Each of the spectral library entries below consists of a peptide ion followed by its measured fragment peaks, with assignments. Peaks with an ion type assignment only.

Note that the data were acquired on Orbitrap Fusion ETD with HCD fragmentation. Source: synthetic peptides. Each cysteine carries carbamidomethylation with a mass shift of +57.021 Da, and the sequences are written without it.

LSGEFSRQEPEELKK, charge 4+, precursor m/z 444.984
#1 '102.055' '30' immonium E
#2 '120.081' '29' immonium F
#3 '129.102' '100' y1-H2O
#4 '130.087' '18' y1-NH3
#5 '147.113' '29' y1
#6 '173.129' '22' a2
#7 '201.124' '18' b2
#8 '372.220' '18' y6++
#9 '622.337' '21' y10++
#10 '622.838' '24' y10++ 13C
#11 '646.377' '15' y5
#12 '687.360' '13' y11-NH3++
#13 '695.871' '83' y11++
#14 '743.433' '33' y6
#15 '760.387' '21' y12++
#16 '788.898' '25' y13++
Est. probability: 99%

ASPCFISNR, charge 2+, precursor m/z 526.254
#1 '131.082' '5' a2
#2 '159.077' '5' b2
#3 '175.119' '1' y1
#4 '230.096' '7' internal-PC-CO
#5 '258.091' '15' internal-PC
#6 '289.162' '1' y2
#7 '376.194' '9' y3
#8 '398.692' '3' y6++
#9 '405.159' '4' internal-PCF
#10 '438.706' '2' y7-NH3++
#11 '447.218' '100' y7++
#12 '489.278' '11' y4
#13 '490.288' '2' y4 13C
#14 '490.736' '3' y8++
#15 '517.244' '1' p-H2O++
#16 '518.239' '1' internal-PCFI
#17 '636.346' '31' y5
#18 '779.348' '1' y6-NH3
#19 '796.377' '23' y6
#20 '893.430' '19' y7
Est. probability: 99%

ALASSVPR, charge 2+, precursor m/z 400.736
#1 '157.134' '77' a2
#2 '175.119' '28' y1
#3 '185.128' '38' b2
#4 '255.145' '18' y2-NH3
#5 '272.172' '14' y2
#6 '371.235' '8' y3
#7 '458.273' '18' y4
#8 '545.304' '43' y5
#9 '598.328' '8' y6-H2O
#10 '616.341' '100' y6
Est. probability: 99%